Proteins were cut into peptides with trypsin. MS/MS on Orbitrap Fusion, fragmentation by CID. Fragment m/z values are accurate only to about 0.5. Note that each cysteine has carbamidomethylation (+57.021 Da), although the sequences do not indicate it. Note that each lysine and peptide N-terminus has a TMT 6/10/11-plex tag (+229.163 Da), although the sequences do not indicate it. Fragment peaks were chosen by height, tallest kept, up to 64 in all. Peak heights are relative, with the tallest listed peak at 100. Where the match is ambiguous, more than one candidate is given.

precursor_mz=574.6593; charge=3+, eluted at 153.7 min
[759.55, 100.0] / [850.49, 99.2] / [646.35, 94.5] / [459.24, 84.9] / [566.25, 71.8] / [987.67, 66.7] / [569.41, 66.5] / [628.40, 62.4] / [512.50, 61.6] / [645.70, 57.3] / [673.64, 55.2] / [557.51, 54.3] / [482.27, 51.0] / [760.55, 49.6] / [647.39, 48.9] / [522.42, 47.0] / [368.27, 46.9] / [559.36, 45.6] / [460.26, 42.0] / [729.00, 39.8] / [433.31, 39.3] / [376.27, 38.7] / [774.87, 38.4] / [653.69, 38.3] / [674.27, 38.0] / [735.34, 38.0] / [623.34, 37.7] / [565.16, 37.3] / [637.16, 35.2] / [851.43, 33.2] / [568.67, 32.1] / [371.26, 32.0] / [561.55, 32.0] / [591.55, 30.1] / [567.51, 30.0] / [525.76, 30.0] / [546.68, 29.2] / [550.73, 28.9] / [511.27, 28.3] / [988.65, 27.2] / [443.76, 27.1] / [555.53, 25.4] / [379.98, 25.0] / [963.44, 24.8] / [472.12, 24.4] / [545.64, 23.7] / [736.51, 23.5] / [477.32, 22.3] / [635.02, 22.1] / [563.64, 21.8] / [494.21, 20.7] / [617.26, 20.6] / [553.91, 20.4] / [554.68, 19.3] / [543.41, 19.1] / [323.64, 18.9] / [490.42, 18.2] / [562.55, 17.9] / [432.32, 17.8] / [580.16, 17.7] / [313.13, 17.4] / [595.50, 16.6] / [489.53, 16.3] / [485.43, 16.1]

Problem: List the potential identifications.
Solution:
1. MALTLLDYLFHR: very strong, 99%

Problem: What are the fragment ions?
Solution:
mz,ion
432.32,b(2)
459.24,y(3)
482.27,y(7)²⁺
485.43,b(7)-H2O²⁺
494.21,b(7)²⁺
568.67,p-H2O³⁺
628.40,b(4)-H2O
646.35,b(4) or y(10)²⁺
735.34,y(5)
736.51,y(5) M+1
759.55,b(5)
760.55,b(5) M+1
850.49,y(6)
851.43,y(6) M+1
963.44,y(7)
987.67,b(7)
988.65,b(7) M+1

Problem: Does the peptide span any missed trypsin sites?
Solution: The peptide contains none.

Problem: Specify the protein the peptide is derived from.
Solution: Protein BANP (BANP, Q8N9N5), residues 251 to 262.

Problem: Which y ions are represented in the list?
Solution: y3, y5, y6 and y7.